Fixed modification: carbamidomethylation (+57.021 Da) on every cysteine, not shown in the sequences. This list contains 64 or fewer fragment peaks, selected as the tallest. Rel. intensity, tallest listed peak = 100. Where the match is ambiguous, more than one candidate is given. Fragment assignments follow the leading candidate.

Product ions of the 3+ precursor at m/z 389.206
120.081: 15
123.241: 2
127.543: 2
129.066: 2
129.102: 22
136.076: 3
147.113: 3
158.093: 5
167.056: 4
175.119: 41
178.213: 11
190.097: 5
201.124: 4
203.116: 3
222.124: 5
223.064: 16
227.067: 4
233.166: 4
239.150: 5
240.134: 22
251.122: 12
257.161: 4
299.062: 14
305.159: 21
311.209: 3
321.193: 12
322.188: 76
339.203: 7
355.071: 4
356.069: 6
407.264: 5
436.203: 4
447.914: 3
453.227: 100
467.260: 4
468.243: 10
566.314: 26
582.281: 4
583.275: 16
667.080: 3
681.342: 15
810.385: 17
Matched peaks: 175.119 is y1 +R, 322.188 is y2 +F, 453.227 is y3 +M, 566.314 is y4 +L, 681.342 is y5 +D, 810.385 is y6 +E, 257.161 is b2 +QK, 158.093 is y1-NH3, 305.159 is y2-NH3, 436.203 is y3-NH3, 239.150 is b2-H2O, 240.134 is b2-NH3, 120.081 is b2-H2O^2, 339.203 is b3-NH3, 467.260 is b4-H2O, 468.243 is b4-NH3, 583.275 is b5-NH3
Assignment: QKVEDLMFR
Certainty: firm, 99%
PTMs: none
Calculated mass: 1164.5961 Da
Cleavages seen: 7 of 8
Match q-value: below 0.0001
Order taken from the database: Q1-K2

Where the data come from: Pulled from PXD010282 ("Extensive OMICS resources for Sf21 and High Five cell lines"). Organisms in this study: Spodoptera frugiperda and Trichoplusia ni. Sample details: strain: High Five; material: cells; extract: tryptic peptides, high pH reversed-phase prefractionated; method: MaxQuant Andromeda peak list, HCD FTMS. Proteins were proteolysed with trypsin. Fragment peaks have been charge-reduced to 1+ wherever their charge could be determined.